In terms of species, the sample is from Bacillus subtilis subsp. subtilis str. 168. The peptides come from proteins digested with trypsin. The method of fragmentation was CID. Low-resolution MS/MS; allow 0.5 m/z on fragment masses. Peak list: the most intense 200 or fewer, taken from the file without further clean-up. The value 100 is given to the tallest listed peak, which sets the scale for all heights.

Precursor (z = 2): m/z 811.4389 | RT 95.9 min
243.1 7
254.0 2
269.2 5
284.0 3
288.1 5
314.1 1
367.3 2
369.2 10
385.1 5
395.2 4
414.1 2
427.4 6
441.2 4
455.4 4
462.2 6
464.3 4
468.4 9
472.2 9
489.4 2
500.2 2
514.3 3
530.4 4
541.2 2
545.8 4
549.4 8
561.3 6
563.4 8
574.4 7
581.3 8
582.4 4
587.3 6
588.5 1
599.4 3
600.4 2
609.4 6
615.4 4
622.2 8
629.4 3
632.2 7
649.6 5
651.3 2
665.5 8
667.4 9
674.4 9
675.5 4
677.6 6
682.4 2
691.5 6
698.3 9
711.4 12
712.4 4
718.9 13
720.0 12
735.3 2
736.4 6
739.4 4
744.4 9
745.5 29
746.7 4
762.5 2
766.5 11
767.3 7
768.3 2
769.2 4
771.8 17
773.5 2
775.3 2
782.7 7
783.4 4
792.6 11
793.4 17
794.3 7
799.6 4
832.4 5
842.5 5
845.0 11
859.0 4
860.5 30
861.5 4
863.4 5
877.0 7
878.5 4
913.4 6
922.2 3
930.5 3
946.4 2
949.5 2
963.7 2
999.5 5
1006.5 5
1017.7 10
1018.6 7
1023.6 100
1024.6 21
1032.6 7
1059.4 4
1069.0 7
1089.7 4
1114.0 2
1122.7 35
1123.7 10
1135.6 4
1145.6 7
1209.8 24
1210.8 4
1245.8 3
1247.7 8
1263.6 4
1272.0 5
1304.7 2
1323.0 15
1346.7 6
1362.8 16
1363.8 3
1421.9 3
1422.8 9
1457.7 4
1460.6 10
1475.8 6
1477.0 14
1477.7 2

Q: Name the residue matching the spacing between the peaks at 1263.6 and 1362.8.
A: It works out to 99.2, which fits valine (V) (residue mass 99.1).

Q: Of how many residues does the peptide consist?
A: 15 residues in total.

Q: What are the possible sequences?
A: EAVLSVYDASDIVIK (secure)

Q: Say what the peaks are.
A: 674.4 -> y6, 745.5 -> y7, 860.5 -> y8, 1023.6 -> y9, 1122.7 -> y10, 1209.8 -> y11, 1323.0 -> y12, 1421.9 -> y13, 711.4 -> y13 2+, 599.4 -> b6, 762.5 -> b7, 1263.6 -> b12, 1362.8 -> b13, 1475.8 -> b14, 455.4 -> y4-NH3, 842.5 -> y8-H2O, 1304.7 -> y12-H2O, 930.5 -> b9-H2O, 1017.7 -> b10-H2O, 675.5 -> y6 M+1, 746.7 -> y7 M+1, 861.5 -> y8 M+1, 1018.6 -> b10-H2O M+1, 1024.6 -> y9 M+1, 1123.7 -> y10 M+1, 1210.8 -> y11 M+1, 1363.8 -> b13 M+1

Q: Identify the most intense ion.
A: m/z 1023.6 represents y9, namely the last 9 residues (YDASDIVIK), charge 1+.

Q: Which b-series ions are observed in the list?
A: b6, b7, b12, b13 and b14.